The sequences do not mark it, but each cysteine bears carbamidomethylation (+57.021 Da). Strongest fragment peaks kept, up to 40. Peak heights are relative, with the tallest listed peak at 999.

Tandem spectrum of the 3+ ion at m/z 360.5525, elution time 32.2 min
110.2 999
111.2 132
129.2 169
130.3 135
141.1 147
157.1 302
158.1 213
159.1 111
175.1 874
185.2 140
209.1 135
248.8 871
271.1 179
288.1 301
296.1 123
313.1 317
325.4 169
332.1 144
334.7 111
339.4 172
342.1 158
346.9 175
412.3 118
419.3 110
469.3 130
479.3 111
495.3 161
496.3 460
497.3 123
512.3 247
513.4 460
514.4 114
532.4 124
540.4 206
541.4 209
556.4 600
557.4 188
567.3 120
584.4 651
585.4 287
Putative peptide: RTAAIALAHR
Reliability: fairly confident, 90%
PTMs: none
Precursor mass error: -0.3 ppm
Cleavages seen: 3 of 9
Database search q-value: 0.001
Fragment ions: {"imm. H": 110.2, "y1": 175.1, "b6": 584.4, "y4": 496.3, "b5": 513.4, "y1-H2O or y2++": 157.1, "b6 isotope": 585.4, "a1": 129.2, "y4 isotope": 497.3, "y5": 567.3, "b5 isotope": 514.4, "y4-NH3": 479.3}

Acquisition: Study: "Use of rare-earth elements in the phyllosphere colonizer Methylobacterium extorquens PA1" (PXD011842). Sample from Methylorubrum extorquens PA1. Sample details: strain: PA1; material: bacterial cells. The digesting enzyme was trypsin. Mass spectrometer Orbitrap Fusion, fragmentation HCD. Fragment m/z values are accurate only to about 0.5.